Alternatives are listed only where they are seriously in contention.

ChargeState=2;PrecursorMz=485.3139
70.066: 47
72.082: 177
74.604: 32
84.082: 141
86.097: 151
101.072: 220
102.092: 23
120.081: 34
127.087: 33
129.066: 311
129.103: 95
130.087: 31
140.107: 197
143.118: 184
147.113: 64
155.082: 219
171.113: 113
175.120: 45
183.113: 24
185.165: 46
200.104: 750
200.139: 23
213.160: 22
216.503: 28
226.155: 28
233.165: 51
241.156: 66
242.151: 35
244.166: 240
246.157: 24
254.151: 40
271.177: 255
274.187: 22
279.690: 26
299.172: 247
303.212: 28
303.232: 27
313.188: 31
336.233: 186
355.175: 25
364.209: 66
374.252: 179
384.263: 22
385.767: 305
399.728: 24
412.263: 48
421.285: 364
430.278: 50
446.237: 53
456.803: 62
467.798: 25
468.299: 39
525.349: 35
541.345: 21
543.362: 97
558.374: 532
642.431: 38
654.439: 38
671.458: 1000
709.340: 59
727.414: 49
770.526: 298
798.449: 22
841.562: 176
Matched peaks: 147.113 (y1 +K), 303.212 (y2 +R), 374.252 (y3 +A), 558.374 (y4 +K(+56.03)), 279.690 (y4 2+), 671.458 (y5 +I), 336.233 (y5 2+), 770.526 (y6 +V), 385.767 (y6 2+), 841.562 (y7 +A), 421.285 (y7 2+), 456.803 (y8 2+ +A), 129.066 (b2 +GA), 200.104 (b3 +A), 299.172 (b4 +V), 129.103 (y1-H2O), 130.087 (y1-NH3), 541.345 (y4-NH3), 271.177 (y4-NH3 2+), 101.072 (a2), 143.118 (int(AV-CO)), 171.113 (int(AV)), 185.165 (int(VI-CO)), 213.160 (int(VI)), 242.151 (int(AAV)), 525.349 (int(IK(+56.03)AR)), 72.082 (imm V), 84.082 (imm K-NH3), 86.097 (imm L/I)
Top hit: GAAVIK(+56.03)ARK 0.90
Calculated monoisotopic mass: 968.6131 Da; Bond coverage: 8 of 8; From protein: Malate dehydrogenase, cytoplasmic (MDH1, P40925); Protein positions: 231-239; Species: Homo sapiens; Measured neutral mass: 968.613 Da

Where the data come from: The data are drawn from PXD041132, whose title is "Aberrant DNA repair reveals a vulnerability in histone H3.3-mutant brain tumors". The specimen is from Homo sapiens. Conditions of this sample: strain: U2OS; material: cells (histone gel bands from total extract). Enzyme used for proteolysis: trypsin. Tandem mass spectra were obtained on Q Exactive HF by means of HCD fragmentation.